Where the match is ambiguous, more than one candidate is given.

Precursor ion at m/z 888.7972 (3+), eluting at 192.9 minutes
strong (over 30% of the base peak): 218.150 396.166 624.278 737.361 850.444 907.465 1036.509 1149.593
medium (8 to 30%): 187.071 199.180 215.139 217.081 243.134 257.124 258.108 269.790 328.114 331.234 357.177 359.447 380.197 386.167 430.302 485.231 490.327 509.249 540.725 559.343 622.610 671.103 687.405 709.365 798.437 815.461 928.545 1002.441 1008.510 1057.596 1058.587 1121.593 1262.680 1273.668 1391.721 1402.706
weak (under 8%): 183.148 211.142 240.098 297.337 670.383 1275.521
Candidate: [-17.0265]-QFHLDLIGELIESEELQQEVIAK [0.99]
Modifications: cyclisation to pyroglutamate on the N-terminus
Chemical formula: C120H190N28O40
Precursor error: +0.1 ppm
Bond coverage: 18 of 22
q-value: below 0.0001
Organism: Chlorobaculum tepidum
Measured neutral mass: 2663.370 Da
What each peak is:
ion	m/z
GE internal	187.071
EL-28 internal	215.139
ES internal	217.081
y(2)	218.150
QE-18 internal	240.098
EL internal	243.134
QQ internal	257.124
QE internal	258.108
y(3)	331.234
QEV internal	357.177
QQE internal	386.167
b(3)	396.166
y(4)	430.302
b(4)	509.249
y(5)	559.343
b(5)	624.278
y(6)	687.405
a(6)	709.365
b(6)	737.361
y(7)-17	798.437
y(7)	815.461
b(7)	850.444
b(8)	907.465
y(8)	928.545
a(9)	1008.510
b(9)	1036.509
y(9)	1057.596
a(10)	1121.593
b(10)	1149.593
b(11)	1262.680
y(11)	1273.668
b(12)	1391.721
y(12)	1402.706

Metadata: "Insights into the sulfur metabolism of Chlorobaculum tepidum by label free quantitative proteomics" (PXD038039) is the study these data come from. This one is from Chlorobaculum tepidum TLS. Enzymatic digestion was performed using trypsin. Fragmentation technique: HCD.